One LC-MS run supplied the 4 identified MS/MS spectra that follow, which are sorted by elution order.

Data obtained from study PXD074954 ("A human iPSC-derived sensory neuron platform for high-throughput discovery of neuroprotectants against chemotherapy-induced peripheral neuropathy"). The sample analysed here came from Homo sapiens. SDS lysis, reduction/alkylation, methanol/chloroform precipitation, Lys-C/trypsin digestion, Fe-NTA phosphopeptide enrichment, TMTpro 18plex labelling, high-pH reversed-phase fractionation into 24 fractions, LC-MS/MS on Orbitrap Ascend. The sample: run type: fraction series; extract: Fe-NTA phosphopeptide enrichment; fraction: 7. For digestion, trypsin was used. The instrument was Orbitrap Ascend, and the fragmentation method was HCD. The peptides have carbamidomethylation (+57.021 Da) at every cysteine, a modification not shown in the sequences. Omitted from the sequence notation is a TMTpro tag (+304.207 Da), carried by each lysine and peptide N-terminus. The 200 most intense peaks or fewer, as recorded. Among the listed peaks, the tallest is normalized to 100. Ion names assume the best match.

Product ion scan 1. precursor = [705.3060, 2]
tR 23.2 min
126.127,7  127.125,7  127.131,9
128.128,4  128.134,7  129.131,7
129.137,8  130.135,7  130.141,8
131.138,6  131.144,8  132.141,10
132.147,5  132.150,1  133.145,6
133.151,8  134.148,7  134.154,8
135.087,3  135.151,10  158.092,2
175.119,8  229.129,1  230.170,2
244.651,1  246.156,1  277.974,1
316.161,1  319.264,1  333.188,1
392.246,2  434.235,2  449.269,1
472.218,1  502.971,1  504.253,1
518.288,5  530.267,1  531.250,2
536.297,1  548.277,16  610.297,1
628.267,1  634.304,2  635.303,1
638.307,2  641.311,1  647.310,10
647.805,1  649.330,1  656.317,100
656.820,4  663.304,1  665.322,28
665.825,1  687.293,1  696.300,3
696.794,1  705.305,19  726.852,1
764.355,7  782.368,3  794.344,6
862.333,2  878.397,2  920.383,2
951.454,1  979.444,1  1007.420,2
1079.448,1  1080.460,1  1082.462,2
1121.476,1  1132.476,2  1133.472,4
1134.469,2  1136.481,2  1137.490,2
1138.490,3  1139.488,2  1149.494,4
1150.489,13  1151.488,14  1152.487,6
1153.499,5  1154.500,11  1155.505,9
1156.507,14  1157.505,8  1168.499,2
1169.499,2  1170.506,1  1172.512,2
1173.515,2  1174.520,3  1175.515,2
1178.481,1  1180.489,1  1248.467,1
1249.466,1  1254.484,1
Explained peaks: [(175.119, "y1 +R"), (246.156, "y2 +A"), (333.188, "y3 +S"), (434.235, "y4 +T"), (548.277, "y5 +N"), (663.304, "y6 +D"), (794.344, "y7 +M"), (392.246, "b1 +S"), (449.269, "b2 +G"), (862.333, "b5 +S[Phospho]MD"), (158.092, "y1-NH3"), (229.129, "y2-NH3"), (316.161, "y3-NH3"), (530.267, "y5-H2O"), (531.250, "y5-NH3"), (920.383, "y9-H3PO4"), (518.288, "b3-H3PO4"), (649.330, "b4-H3PO4"), (764.355, "b5-H3PO4"), (878.397, "b6-H3PO4"), (979.444, "b7-H3PO4"), (656.317, "prec-H3PO4 2+"), (696.300, "prec-H2O 2+"), (705.305, "prec 2+"), (126.127, "tag reporter"), (127.125, "tag reporter"), (127.131, "tag reporter"), (128.128, "tag reporter"), (128.134, "tag reporter"), (129.131, "tag reporter"), (129.137, "tag reporter"), (130.135, "tag reporter"), (130.141, "tag reporter"), (131.138, "tag reporter"), (131.144, "tag reporter"), (132.141, "tag reporter"), (132.147, "tag reporter"), (132.150, "tag reporter"), (133.145, "tag reporter"), (133.151, "tag reporter"), (134.148, "tag reporter"), (134.154, "tag reporter"), (135.151, "tag reporter"), (656.820, "prec-H3PO4 2+ isotope")]
What it could be:
  SGS[Phospho]MDNTSAR (confidence 0.98)
Observed mass: 1408.597 Da
Residues the ladder does not order: none

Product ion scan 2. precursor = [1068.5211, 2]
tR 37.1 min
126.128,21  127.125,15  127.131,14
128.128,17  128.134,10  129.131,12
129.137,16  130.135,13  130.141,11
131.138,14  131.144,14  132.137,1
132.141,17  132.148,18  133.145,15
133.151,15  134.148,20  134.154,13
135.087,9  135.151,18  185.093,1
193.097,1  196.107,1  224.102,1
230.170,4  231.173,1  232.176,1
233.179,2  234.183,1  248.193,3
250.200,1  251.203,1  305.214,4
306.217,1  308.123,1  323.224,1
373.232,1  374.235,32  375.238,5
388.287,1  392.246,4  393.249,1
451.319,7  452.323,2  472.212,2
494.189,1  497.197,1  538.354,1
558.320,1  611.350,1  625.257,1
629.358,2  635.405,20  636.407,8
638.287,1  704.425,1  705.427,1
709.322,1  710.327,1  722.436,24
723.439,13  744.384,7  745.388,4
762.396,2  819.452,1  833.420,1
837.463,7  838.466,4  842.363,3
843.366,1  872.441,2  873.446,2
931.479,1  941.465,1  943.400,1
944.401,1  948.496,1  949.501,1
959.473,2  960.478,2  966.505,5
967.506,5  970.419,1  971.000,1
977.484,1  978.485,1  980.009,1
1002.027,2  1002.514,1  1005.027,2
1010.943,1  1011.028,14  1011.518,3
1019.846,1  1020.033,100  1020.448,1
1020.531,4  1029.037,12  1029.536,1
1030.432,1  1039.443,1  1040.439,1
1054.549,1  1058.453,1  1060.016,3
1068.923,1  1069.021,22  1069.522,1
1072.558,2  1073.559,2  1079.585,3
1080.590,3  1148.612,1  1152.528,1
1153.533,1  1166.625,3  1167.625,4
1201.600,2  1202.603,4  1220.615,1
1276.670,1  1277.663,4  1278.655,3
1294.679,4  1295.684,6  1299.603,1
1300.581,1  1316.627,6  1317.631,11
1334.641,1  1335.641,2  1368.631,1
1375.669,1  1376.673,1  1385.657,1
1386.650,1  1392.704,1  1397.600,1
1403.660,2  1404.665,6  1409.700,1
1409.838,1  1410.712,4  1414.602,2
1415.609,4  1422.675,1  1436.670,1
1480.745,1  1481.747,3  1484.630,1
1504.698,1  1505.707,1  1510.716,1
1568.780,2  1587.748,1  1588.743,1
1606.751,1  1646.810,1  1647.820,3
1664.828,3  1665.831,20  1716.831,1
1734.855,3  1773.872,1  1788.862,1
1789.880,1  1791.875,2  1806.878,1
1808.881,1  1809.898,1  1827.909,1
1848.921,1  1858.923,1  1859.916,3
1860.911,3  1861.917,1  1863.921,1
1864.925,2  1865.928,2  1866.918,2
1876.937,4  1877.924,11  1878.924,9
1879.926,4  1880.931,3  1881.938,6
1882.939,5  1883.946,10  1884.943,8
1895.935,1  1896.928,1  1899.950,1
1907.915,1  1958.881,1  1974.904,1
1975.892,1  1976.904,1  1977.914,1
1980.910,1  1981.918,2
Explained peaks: [(451.319, "y1 +K"), (538.354, "y2 +S"), (635.405, "y3 +P"), (722.436, "y4 +S"), (837.463, "y5 +D"), (966.505, "y6 +E"), (1079.585, "y7 +L"), (1166.625, "y8 +S"), (1294.679, "y9 +Q"), (1409.700, "y10 +D"), (1480.745, "y11 +A"), (1664.828, "y13 +PS"), (472.212, "b1 +S[Phospho]"), (842.363, "b5"), (970.419, "b6 +Q"), (1414.602, "b10"), (704.425, "y4-H2O"), (819.452, "y5-H2O"), (948.496, "y6-H2O"), (1148.612, "y8-H2O"), (1276.670, "y9-H2O"), (1277.663, "y9-NH3"), (1646.810, "y13-H2O"), (558.320, "b3-H3PO4"), (638.287, "b3-H2O"), (629.358, "b4-H3PO4"), (709.322, "b4-H2O"), (744.384, "b5-H3PO4"), (872.441, "b6-H3PO4"), (959.473, "b7-H3PO4"), (1039.443, "b7-H2O"), (1072.558, "b8-H3PO4"), (1152.528, "b8-H2O"), (1201.600, "b9-H3PO4"), (1316.627, "b10-H3PO4"), (1403.660, "b11-H3PO4"), (1587.748, "b13-H3PO4"), (1060.016, "prec-NH3 2+"), (305.214, "intact tag"), (126.128, "tag reporter"), (127.125, "tag reporter"), (127.131, "tag reporter"), (128.128, "tag reporter"), (128.134, "tag reporter"), (129.131, "tag reporter"), (129.137, "tag reporter"), (130.135, "tag reporter"), (130.141, "tag reporter"), (131.138, "tag reporter"), (131.144, "tag reporter"), (132.137, "tag reporter"), (132.141, "tag reporter"), (132.148, "tag reporter"), (133.145, "tag reporter"), (133.151, "tag reporter"), (134.148, "tag reporter"), (134.154, "tag reporter"), (135.151, "tag reporter"), (306.217, "intact tag isotope"), (452.323, "y1 isotope"), (636.407, "y3 isotope"), (705.427, "y4-H2O isotope"), (710.327, "b4-H2O isotope"), (723.439, "y4 isotope"), (745.388, "b5-H3PO4 isotope"), (838.466, "y5 isotope"), (843.366, "b5 isotope"), (873.446, "b6-H3PO4 isotope"), (949.501, "y6-H2O isotope"), (967.506, "y6 isotope"), (1040.439, "b7-H2O isotope"), (1073.559, "b8-H3PO4 isotope"), (1080.590, "y7 isotope"), (1153.533, "b8-H2O isotope"), (1167.625, "y8 isotope"), (1295.684, "y9 isotope")]
What it could be:
  S[Phospho]PSADQSLEDSPSK (confidence 0.99)
Observed mass: 2135.028 Da
Residues the ladder does not order: P2-S3

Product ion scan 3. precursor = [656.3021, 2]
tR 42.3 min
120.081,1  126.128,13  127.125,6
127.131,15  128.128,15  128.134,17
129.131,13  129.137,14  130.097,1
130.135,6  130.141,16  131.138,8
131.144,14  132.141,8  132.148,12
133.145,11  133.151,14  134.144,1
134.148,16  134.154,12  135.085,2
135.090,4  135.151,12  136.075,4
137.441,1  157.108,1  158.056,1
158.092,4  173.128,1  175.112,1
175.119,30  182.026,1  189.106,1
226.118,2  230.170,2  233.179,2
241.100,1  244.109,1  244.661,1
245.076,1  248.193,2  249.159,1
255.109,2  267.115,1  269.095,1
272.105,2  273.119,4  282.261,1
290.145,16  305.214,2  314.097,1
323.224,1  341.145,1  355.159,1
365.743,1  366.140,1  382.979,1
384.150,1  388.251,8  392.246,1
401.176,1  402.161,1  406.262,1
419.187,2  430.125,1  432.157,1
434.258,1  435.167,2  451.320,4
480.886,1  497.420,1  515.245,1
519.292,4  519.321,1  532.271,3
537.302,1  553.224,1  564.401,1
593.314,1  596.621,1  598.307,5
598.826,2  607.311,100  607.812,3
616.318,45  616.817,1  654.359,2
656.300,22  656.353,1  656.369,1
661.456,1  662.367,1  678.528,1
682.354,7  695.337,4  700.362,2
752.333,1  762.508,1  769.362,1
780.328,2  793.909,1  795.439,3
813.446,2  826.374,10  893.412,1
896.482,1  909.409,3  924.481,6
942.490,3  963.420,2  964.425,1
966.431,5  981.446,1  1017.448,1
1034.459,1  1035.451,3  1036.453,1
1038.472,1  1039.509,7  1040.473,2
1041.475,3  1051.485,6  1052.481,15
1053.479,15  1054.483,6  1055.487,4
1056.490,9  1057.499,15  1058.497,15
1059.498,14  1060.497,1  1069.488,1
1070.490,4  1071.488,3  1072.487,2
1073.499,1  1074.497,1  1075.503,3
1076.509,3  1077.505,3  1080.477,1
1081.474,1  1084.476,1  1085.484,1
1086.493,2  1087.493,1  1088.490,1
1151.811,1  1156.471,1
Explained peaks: [(175.119, "y1 +R"), (290.145, "y2 +D"), (419.187, "y3 +E"), (532.271, "y4 +L"), (695.337, "y5 +Y"), (826.374, "y6 +M"), (780.328, "b3 +T[Phospho]MY"), (893.412, "b4 +L"), (157.108, "y1-H2O"), (158.092, "y1-NH3"), (273.119, "y2-NH3"), (401.176, "y3-H2O"), (402.161, "y3-NH3"), (515.245, "y4-NH3"), (519.292, "b2-H3PO4"), (682.354, "b3-H3PO4"), (795.439, "b4-H3PO4"), (924.481, "b5-H3PO4"), (1039.509, "b6-H3PO4"), (752.333, "a3"), (607.311, "prec-H3PO4 2+"), (656.300, "prec 2+"), (245.076, "int ED"), (136.075, "Y immonium"), (305.214, "intact tag"), (126.128, "tag reporter"), (127.125, "tag reporter"), (127.131, "tag reporter"), (128.128, "tag reporter"), (128.134, "tag reporter"), (129.131, "tag reporter"), (129.137, "tag reporter"), (130.135, "tag reporter"), (130.141, "tag reporter"), (131.138, "tag reporter"), (131.144, "tag reporter"), (132.141, "tag reporter"), (132.148, "tag reporter"), (133.145, "tag reporter"), (133.151, "tag reporter"), (134.144, "tag reporter"), (134.148, "tag reporter"), (134.154, "tag reporter"), (135.151, "tag reporter"), (607.812, "prec-H3PO4 2+ isotope")]
What it could be:
  T[Phospho]MYLEDR (confidence 0.99)
Observed mass: 1310.590 Da
Residues the ladder does not order: none

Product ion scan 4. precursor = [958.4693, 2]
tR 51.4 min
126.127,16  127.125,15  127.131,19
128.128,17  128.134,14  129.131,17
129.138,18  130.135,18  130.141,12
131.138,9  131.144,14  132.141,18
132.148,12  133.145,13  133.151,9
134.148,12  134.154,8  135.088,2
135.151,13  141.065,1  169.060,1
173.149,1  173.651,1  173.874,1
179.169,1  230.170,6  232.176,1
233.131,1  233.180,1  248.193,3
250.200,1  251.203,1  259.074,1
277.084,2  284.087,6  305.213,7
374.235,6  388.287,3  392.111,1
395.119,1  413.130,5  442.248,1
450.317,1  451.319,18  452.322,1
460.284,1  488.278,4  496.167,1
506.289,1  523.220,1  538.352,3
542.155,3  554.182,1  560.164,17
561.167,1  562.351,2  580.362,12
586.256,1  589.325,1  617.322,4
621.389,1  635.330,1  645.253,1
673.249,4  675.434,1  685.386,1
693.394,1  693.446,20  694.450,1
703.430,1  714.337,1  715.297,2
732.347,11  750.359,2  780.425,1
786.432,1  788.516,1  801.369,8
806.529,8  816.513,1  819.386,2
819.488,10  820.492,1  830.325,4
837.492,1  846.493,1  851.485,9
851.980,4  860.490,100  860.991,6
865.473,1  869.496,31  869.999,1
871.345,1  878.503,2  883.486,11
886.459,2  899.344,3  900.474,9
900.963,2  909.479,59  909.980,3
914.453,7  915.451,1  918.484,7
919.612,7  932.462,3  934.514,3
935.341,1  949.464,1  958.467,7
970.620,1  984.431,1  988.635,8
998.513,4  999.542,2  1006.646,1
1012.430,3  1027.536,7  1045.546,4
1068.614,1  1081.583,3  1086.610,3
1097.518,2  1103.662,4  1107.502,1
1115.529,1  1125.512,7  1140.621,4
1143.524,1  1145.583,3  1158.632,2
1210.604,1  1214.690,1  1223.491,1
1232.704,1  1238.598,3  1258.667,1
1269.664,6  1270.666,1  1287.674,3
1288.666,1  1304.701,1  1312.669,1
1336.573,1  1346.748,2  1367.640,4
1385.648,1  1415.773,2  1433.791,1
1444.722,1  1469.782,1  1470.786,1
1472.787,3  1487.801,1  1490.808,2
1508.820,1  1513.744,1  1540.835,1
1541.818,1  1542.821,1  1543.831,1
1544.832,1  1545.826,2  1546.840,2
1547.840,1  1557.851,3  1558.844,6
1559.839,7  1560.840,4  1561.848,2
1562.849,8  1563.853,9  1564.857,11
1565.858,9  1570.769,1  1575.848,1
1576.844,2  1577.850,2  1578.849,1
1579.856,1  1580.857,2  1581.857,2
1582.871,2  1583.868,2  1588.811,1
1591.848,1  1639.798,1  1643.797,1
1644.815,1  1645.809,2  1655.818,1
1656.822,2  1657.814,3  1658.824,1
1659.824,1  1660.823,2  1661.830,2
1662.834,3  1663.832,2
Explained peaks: [(451.319, "y1 +K"), (580.362, "y2 +E"), (693.446, "y3 +L"), (806.529, "y4 +I"), (919.612, "y5 +L"), (1086.610, "y6 +S[Phospho]"), (1444.722, "y9 +NED"), (586.256, "b2 +S[Phospho]N"), (715.297, "b3 +E"), (830.325, "b4 +D"), (1223.491, "b7 +S[Phospho]LI"), (1336.573, "b8 +L"), (562.351, "y2-H2O"), (675.434, "y3-H2O"), (788.516, "y4-H2O"), (988.635, "y6-H3PO4"), (1103.662, "y7-H3PO4"), (1232.704, "y8-H3PO4"), (1312.669, "y8-H2O"), (1346.748, "y9-H3PO4"), (488.278, "b2-H3PO4"), (617.322, "b3-H3PO4"), (732.347, "b4-H3PO4"), (899.344, "b5-H3PO4"), (1012.430, "b6-H3PO4"), (1125.512, "b7-H3PO4"), (1238.598, "b8-H3PO4"), (1367.640, "b9-H3PO4"), (909.479, "prec-H3PO4 2+"), (949.464, "prec-H2O 2+"), (958.467, "prec 2+"), (305.213, "intact tag"), (126.127, "tag reporter"), (127.125, "tag reporter"), (127.131, "tag reporter"), (128.128, "tag reporter"), (128.134, "tag reporter"), (129.131, "tag reporter"), (129.138, "tag reporter"), (130.135, "tag reporter"), (130.141, "tag reporter"), (131.138, "tag reporter"), (131.144, "tag reporter"), (132.141, "tag reporter"), (132.148, "tag reporter"), (133.145, "tag reporter"), (133.151, "tag reporter"), (134.148, "tag reporter"), (134.154, "tag reporter"), (135.151, "tag reporter"), (452.322, "y1 isotope"), (694.450, "y3 isotope"), (909.980, "prec-H3PO4 2+ isotope")]
What it could be:
  S[Phospho]NEDS[Phospho]LILEK (confidence 0.99)
Observed mass: 1914.924 Da
Residues the ladder does not order: none